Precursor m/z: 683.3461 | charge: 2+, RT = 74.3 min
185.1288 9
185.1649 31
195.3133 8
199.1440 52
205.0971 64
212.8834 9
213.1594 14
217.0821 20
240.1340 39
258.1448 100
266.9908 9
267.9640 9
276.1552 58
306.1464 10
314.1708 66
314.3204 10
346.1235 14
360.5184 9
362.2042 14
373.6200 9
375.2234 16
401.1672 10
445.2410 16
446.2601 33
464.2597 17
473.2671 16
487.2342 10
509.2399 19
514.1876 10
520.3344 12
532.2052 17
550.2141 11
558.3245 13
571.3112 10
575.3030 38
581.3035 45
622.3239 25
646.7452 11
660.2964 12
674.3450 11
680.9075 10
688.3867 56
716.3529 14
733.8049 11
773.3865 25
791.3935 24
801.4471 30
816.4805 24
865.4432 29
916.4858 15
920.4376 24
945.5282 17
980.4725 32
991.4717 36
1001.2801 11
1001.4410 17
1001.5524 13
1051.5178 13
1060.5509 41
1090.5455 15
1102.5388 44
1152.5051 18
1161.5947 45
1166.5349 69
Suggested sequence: GFTDEKIEAVEK
How sure: confident, 99%
Modified residues: none; Molecular formula: C60H96N14O22; Theoretical neutral mass: 1364.6824 Da; Precursor error: -3.4 ppm; Share of listed intensity explained: 52%; Bond coverage: 9 of 11; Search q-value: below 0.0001; Precursor neutral mass: 1364.678 Da
Assigned peaks:
258.1448,y2-18
205.0971,b2
276.1552,y2
688.3867,y6
581.3035,y10^2+
1161.5947,y10
1060.5509,y9
575.3030,y5
991.4717,b9
446.2601,y4
773.3865,b7-18
816.4805,y7
920.4376,b8
791.3935,b7
217.0821,internal TD
464.2597,y8-18^2+
532.2052,b5-18
945.5282,y8
375.2234,y3
473.2671,y8^2+
1090.5455,b10
346.1235,internal TDE
660.2964,b6-18
550.2141,b5
674.3450,prec-18^2+
306.1464,b3
487.2342,b9-18^2+
Probably mixed in: VVDADGSVLM[Oxidation]SQK/2 at m/z 682.84, with b2 199.1440, b3 314.1708, y3 362.2042, y4 509.2399, y5 622.3239, y8 865.4432, y9 980.4725, y11 1166.5349

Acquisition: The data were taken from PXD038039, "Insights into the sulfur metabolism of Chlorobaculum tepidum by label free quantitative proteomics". Species of origin: Chlorobaculum tepidum TLS. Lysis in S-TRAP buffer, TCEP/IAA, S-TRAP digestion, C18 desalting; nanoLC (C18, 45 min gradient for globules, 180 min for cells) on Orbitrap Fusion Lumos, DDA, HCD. Experimental condition: material: whole cell lysate; time: 20 hours post incubation. enzyme=trypsin. Fragmentation by HCD.